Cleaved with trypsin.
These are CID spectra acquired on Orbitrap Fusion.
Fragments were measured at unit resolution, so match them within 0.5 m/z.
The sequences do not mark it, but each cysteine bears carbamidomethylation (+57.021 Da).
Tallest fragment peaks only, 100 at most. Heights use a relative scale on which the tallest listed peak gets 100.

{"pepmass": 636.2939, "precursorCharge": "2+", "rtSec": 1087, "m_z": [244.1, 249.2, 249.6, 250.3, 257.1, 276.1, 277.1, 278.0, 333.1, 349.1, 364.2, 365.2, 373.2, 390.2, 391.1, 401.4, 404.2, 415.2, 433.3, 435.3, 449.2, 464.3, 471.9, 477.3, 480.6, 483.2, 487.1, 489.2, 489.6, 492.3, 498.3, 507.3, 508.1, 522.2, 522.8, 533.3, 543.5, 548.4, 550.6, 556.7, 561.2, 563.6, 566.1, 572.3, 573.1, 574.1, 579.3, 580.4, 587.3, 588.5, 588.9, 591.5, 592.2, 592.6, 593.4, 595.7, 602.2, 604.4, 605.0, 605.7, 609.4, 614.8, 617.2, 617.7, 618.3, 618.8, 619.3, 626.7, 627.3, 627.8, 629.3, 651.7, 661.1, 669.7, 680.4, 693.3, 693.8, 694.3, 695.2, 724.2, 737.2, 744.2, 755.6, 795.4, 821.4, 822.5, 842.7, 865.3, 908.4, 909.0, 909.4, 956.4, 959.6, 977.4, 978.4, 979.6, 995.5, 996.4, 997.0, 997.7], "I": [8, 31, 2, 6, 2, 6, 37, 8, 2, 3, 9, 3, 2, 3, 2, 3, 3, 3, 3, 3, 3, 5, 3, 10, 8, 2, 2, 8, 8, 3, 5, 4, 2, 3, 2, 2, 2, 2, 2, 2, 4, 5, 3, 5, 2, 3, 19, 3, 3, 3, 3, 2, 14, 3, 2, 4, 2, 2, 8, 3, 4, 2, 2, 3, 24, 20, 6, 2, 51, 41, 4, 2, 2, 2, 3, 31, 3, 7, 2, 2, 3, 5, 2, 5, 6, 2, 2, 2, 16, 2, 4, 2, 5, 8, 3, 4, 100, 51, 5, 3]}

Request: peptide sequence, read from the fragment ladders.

The precursor, m/z 636.2939 with charge state 2+, has neutral mass 1270.573 Da.

y series, reading in from the C-terminus, initial value water plus a proton (19.018):
y2 276.1: +257.1 = perhaps A + W, or C(+57.02) + P, or E + K/Q, or R + T (order unknown)
y3 390.2: +114.1 = N
y4 477.3: +87.1 = S
y5 592.2: +114.9 = D
y6 693.3: +101.1 = T
y7 821.4: +128.1 = K/Q
y8 908.4: +87.0 = S
y9 995.5: +87.1 = S
From the last y ion up to MH+: 276.1 = perhaps E + F, or E + M(+15.99), or L/I + Y (order unknown)

b series, reading in from the N-terminus, initial value a proton (1.007):
b2 277.1: +276.1 = perhaps E + F, or E + M(+15.99), or L/I + Y (order unknown)
b3 364.2: +87.1 = S
b5 579.3: +215.1 = perhaps K/Q + S, or N + T (order unknown)
b7 795.4: +216.1 = perhaps D + T, or E + S (order unknown)

Result: {276.1}SS(K/Q)TDSN{257.1}, incomplete where a mass is shown.

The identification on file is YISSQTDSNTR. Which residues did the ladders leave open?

YI accounts for the 276.1 gap (calc. 276.147).
TR accounts for the 257.1 gap (calc. 257.149).
The whole peptide comes to 1270.579 Da, against 1270.573 measured.

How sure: 0.99
Ions assigned: 995.5 is y9; 627.3 is precursor-H2O^2+; 277.1 is b2; 693.3 is y6; 249.2 is a2; 579.3 is b5; 908.4 is y8; 592.2 is y5; 477.3 is y4; 364.2 is b3; 977.4 is y9-H2O; 821.4 is y7; 276.1 is y2; 795.4 is b7; 390.2 is y3; 580.4 is b5 isotope; 433.3 is b4-H2O; 822.5 is y7 isotope